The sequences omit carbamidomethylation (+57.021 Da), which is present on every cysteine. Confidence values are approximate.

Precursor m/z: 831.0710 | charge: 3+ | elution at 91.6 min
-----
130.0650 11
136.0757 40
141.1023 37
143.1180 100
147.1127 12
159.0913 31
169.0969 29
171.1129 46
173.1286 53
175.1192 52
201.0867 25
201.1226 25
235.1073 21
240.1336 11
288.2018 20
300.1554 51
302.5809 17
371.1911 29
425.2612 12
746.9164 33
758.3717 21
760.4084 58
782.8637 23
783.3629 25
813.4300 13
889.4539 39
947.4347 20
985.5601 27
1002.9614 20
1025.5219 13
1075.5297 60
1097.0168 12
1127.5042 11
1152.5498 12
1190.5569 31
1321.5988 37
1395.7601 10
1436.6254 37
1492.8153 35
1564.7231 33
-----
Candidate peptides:
1. GLEAVQTEVKDMDWESTFHLR (prob. 99%)
Calculated mass: 2490.1849 Da; Error: +2.5 ppm; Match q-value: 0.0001; Protein's organism: Cajanus cajan; Neutral mass: 2490.191 Da; Order not fixed by the main ion series: G1-L2, V5-Q6, T7-V9, S16-F18
Annotation: 175.1192 is y1 | 288.2018 is y2 | 425.2612 is y3 | 760.4084 is y6 | 889.4539 is y7 | 1075.5297 is y8 | 1190.5569 is y9 | 1321.5988 is y10 | 1436.6254 is y11 | 1564.7231 is y12 | 782.8637 is y12++ | 947.4347 is y15++ | 171.1129 is b2 | 300.1554 is b3 | 371.1911 is b4 | 1002.9614 is y16-NH3++ | 143.1180 is a2 | 201.0867 is int(EA) | 159.0913 is imm(W) | 783.3629 is y12++ iso1

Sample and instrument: Species of origin: Cajanus cajan. Experimental condition: material: leaf. Cleavage enzyme: trypsin. Spectrometer: Q Exactive HF.